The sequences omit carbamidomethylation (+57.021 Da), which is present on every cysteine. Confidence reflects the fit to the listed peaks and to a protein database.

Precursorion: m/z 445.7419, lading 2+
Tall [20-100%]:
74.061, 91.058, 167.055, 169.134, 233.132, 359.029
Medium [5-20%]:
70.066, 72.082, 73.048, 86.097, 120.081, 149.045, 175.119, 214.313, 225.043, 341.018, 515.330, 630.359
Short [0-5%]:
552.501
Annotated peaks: V immonium (72.082) | L/I immonium (86.097) | y1 (175.119) | a2 (233.132) | y4 (515.330) | y5 (630.359)
Call: M[+15.9949]LDQLVR, 98%
Mods: oxidation on M1
Elemental formula: C37H67N11O12S
Intensity explained: 21%
Bond coverage: 3 of 6
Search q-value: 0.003

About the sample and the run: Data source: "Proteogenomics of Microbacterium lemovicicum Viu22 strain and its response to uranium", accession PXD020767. Sample origin: Microbacterium sp. LEw-1055. Recorded for this sample: strain: Viu22. Proteolysis was carried out with trypsin. Spectra were acquired on Q Exactive HF.